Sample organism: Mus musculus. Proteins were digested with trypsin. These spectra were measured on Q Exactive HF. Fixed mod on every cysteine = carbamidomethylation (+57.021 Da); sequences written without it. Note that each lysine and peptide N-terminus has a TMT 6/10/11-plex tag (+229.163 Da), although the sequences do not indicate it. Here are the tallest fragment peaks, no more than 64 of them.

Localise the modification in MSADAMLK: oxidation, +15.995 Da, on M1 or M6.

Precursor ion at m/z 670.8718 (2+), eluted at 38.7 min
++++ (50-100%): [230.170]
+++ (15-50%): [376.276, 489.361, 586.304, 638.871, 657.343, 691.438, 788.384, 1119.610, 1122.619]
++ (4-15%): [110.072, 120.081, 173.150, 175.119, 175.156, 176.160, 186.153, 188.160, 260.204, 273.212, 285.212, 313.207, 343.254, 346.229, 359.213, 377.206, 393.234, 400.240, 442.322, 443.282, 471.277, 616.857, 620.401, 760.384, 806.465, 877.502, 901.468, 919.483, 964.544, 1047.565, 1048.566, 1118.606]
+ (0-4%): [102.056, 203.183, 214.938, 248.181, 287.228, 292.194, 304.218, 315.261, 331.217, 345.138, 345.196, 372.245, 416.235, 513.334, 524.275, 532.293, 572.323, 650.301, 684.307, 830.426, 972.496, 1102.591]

ion(s): y3 at 620.401, y4 at 691.438 and y6 at 877.502 | fits: M1 | does not fit: M6. Answer: M1 (M[+15.9949]SADAMLK).

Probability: 99%
What each peak is:
- cleaved tag, 230.17
- b4-CH4SO, 586.30
- y1, 376.28
- parent-CH4SO++, 638.87
- y4, 691.44
- b6-CH4SO, 788.38
- b5-CH4SO, 657.34
- y2, 489.36
- y6, 877.50
- y3, 620.40
- b7-CH4SO, 901.47
- b2-CH4SO, 400.24
- b3-CH4SO, 471.28
- y7, 964.54
- y5, 806.47
- b1, 377.21
- b4, 650.30
- int(SADA), 345.14